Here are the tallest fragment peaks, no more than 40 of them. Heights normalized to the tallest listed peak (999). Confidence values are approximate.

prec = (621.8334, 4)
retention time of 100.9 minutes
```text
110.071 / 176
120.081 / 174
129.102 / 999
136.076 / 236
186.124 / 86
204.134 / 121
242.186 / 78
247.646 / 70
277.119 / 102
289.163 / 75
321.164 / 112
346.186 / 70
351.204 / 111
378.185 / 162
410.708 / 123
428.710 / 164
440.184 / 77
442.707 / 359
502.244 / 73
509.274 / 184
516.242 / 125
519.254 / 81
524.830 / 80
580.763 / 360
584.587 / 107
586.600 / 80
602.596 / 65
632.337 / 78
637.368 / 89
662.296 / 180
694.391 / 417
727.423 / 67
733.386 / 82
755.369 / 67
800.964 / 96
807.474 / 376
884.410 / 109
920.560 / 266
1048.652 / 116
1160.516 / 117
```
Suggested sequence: HRVTM[+15.9949]NEFEYLKLLGKGTFGK
Reliability: near certain, 99%
Alternative assignments: none close
Molecular formula: C113H178N30O31S
Theoretical neutral mass: 2483.2995 Da
Error: +2.0 ppm
Explained intensity: 85%
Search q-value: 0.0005
Measured neutral mass: 2483.304 Da
Order not fixed by the main ion series: H1-T4, G17-T18, G20-K21
What each peak is:
204.134 y2
351.204 y3
509.274 y5
637.368 y6
694.391 y7
807.474 y8
920.560 y9
1048.652 y10
524.830 y10++
727.423 y13++
800.964 y14++
247.646 b4++
321.164 b5++
755.369 b6
378.185 b6++
884.410 b7
442.707 b7++
516.242 b8++
1160.516 b9
580.763 b9++
662.296 b10++
129.102 y1-H2O
186.124 y2-H2O
242.186 int LK
277.119 int EF
440.184 int FEY
110.071 immonium H
120.081 immonium F
136.076 immonium Y

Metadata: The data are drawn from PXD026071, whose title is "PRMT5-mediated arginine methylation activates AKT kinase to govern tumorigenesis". Source organism: Homo sapiens. The study asks whether arginine methylation directly regulates AKT kinase activity and identifies PRMT5-mediated symmetric dimethylation of AKT1 at R391. For mass spectrometry, HA-AKT1 was expressed in HEK293T cells, immunoprecipitated, gel-purified and digested to map the methylation site. The digestion used trypsin. Fragmentation: HCD; instrument: Orbitrap Fusion Lumos.